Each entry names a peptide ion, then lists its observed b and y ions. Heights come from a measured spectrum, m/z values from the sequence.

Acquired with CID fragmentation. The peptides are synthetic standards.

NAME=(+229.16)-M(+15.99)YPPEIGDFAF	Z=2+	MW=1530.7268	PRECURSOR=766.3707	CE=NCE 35
1295.618 | 15 b9
1155.536 | 8 y10
1148.550 | 46 b8
1033.523 | 8 b7
992.472 | 54 y9
976.501 | 100 b6
863.417 | 92 b5
734.374 | 31 b4
669.324 | 92 y6
637.322 | 8 b3
556.240 | 38 y5
540.269 | 77 b2
377.206 | 15 b1
END

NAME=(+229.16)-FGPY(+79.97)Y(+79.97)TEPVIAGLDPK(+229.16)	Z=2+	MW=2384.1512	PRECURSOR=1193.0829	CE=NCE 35
1912.837 | 51 b14
1797.810 | 7 b13
1684.726 | 2 b12
1627.705 | 13 b11
1556.668 | 16 b10
1443.584 | 12 b9
1368.794 | 2 y11
1267.746 | 3 y10
1247.462 | 21 b7
1138.703 | 22 y9
1118.420 | 7 b6
1041.651 | 2 y8
1017.372 | 3 b5
942.582 | 9 y7
829.498 | 15 y6
758.461 | 13 y5
701.440 | 2 y4
588.355 | 7 y3
473.328 | 100 y2
434.260 | 3 b2
377.239 | 4 b1
376.276 | 6 y1
END

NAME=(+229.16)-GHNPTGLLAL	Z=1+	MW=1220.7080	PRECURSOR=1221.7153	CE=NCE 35
1090.621 | 99 b9
1019.584 | 100 b8
935.531 | 7 y9
906.500 | 70 b7
798.472 | 3 y8
793.415 | 19 b6
736.394 | 9 b5
684.429 | 6 y7
635.346 | 3 b4
538.294 | 49 b3
424.251 | 9 b2
END

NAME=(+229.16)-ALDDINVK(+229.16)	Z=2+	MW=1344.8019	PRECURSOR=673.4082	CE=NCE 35
1045.609 | 19 y7
970.541 | 21 b7
932.525 | 32 y6
871.472 | 25 b6
817.498 | 69 y5
757.429 | 15 b5
702.471 | 84 y4
644.345 | 100 b4
589.387 | 26 y3
529.318 | 82 b3
523.308 | 2 y7²⁺
475.344 | 16 y2
414.291 | 16 b2
376.276 | 31 y1
301.207 | 22 b1
END

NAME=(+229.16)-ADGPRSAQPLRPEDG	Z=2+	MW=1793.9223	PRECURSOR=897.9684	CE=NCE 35
1379.703 | 5 y13
1069.527 | 3 y10
1012.537 | 2 b8
982.495 | 1 y9
860.452 | 82 b14²⁺
802.939 | 12 b13²⁺
783.400 | 3 y7
747.868 | 1 y14²⁺
738.418 | 1 b12²⁺
726.410 | 2 b5
690.355 | 100 y13²⁺
417.162 | 2 y4
416.234 | 12 b2
END

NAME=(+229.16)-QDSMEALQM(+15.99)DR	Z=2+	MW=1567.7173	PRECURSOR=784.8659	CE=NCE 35
1394.613 | 40 b10
1279.586 | 4 b9
1211.503 | 15 y10
1132.551 | 17 b8
1096.476 | 62 y9
1009.444 | 6 y8
1004.492 | 28 b7
891.408 | 24 b6
878.404 | 6 y7
820.371 | 43 b5
749.361 | 30 y6
691.328 | 11 b4
678.324 | 6 y5
606.255 | 3 y10²⁺
565.240 | 7 y4
560.288 | 9 b3
548.742 | 3 y9²⁺
505.226 | 1 y8²⁺
473.256 | 100 b2
437.181 | 3 y3
375.184 | 2 y6²⁺
358.229 | 19 b1
290.146 | 3 y2
END

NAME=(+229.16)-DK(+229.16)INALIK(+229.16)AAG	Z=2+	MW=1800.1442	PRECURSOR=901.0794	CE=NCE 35
1456.962 | 4 y10
1226.787 | 18 b7
1113.703 | 18 b6
1099.704 | 6 y9
1000.619 | 10 b5
986.620 | 11 y8
929.582 | 8 b4
872.577 | 7 y7
863.563 | 57 b10²⁺
828.045 | 77 b9²⁺
815.539 | 9 b3
801.540 | 6 y6
792.526 | 94 b8²⁺
728.984 | 100 y10²⁺
702.455 | 9 b2
688.456 | 8 y5
613.897 | 3 b7²⁺
575.371 | 16 y4
557.355 | 4 b6²⁺
500.813 | 4 b5²⁺
345.197 | 3 b1
END

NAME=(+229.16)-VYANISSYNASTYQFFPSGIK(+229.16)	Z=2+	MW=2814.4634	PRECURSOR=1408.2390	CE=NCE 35
1938.943 | 29 b15
1851.948 | 9 y14
1791.875 | 20 b14
1688.885 | 18 y13
1663.817 | 10 b13
1574.842 | 13 y12
1503.804 | 28 y11
1500.753 | 8 b12
1416.772 | 5 y10
1315.725 | 22 y9
1312.673 | 32 b10
1241.636 | 23 b9
1152.661 | 18 y8
1127.593 | 9 b8
1024.603 | 26 y7
964.530 | 10 b7
877.498 | 55 b6
790.466 | 28 b5
730.466 | 100 y5
677.382 | 33 b4
633.413 | 5 y4
563.339 | 13 b3
546.381 | 12 y3
492.302 | 9 b2
489.360 | 3 y2
END

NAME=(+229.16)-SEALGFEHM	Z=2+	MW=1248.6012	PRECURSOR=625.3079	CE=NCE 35
963.498 | 82 b7
834.456 | 22 b6
804.371 | 3 y7
733.334 | 2 y6
687.387 | 13 b5
630.366 | 6 b4
563.228 | 2 y4
550.782 | 100 b8²⁺
517.282 | 8 b3
446.245 | 5 b2
416.160 | 4 y3
287.117 | 18 y2
END

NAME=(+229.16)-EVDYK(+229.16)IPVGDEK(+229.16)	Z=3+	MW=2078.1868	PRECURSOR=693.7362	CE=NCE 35
1206.714 | 5 b6
1093.629 | 3 b5
986.572 | 8 y7
873.488 | 79 y6
860.998 | 15 y11²⁺
852.466 | 9 b11²⁺
811.464 | 8 y10²⁺
787.945 | 53 b10²⁺
776.435 | 5 y5
753.950 | 100 y9²⁺
736.371 | 3 b4
730.432 | 3 b9²⁺
701.921 | 10 b8²⁺
677.367 | 23 y4
672.419 | 5 y8²⁺
652.387 | 9 b7²⁺
620.345 | 3 y3
603.860 | 61 b6²⁺
573.308 | 60 b3
547.318 | 69 b5²⁺
505.318 | 37 y2
458.281 | 5 b2
437.248 | 4 y6²⁺
388.721 | 1 y5²⁺
376.276 | 9 y1
359.213 | 9 b1
END

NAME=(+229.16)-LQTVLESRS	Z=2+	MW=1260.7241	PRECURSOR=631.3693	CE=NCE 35
1000.588 | 7 b7
919.484 | 25 y8
913.556 | 100 b6
791.426 | 14 y7
784.513 | 35 b5
690.378 | 7 y6
671.429 | 32 b4
591.310 | 8 y5
578.848 | 29 b8²⁺
572.361 | 15 b3
478.226 | 4 y4
471.313 | 14 b2
460.246 | 1 y8²⁺
349.183 | 71 y3
343.254 | 17 b1
262.151 | 12 y2
END

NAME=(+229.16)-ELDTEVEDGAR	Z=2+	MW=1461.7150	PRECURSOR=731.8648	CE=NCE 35
1288.611 | 9 b10
1217.573 | 5 b9
1160.552 | 100 b8
1104.517 | 19 y10
1045.525 | 27 b7
991.433 | 14 y9
916.482 | 21 b6
876.406 | 81 y8
817.414 | 39 b5
775.358 | 3 y7
688.371 | 7 b4
646.315 | 26 y6
587.324 | 94 b3
547.247 | 2 y5
472.297 | 10 b2
418.204 | 17 y4
359.213 | 19 b1
303.178 | 71 y3
END

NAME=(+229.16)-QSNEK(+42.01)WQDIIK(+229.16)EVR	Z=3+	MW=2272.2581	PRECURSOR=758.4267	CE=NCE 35
1513.785 | 1 b10
1415.821 | 2 y9
1400.701 | 2 b9
1287.617 | 23 b8
1229.741 | 3 y8
1172.590 | 3 b7
1101.683 | 6 y7
1050.080 | 24 b13²⁺
1044.531 | 11 b6
1000.546 | 100 b12²⁺
986.656 | 19 y6
958.526 | 30 y13²⁺
936.025 | 23 b11²⁺
915.010 | 4 y12²⁺
873.572 | 8 y5
858.452 | 31 b5
857.988 | 5 y11²⁺
793.467 | 22 y10²⁺
708.414 | 12 y9²⁺
700.854 | 5 b9²⁺
688.346 | 18 b4
644.312 | 5 b8²⁺
615.374 | 5 y8²⁺
586.799 | 3 b7²⁺
559.304 | 5 b3
551.345 | 6 y7²⁺
522.769 | 5 b6²⁺
493.832 | 37 y6²⁺
445.261 | 3 b2
437.290 | 2 y5²⁺
429.730 | 4 b5²⁺
403.230 | 2 y3
380.748 | 1 y4²⁺
358.229 | 8 b1
274.187 | 21 y2
END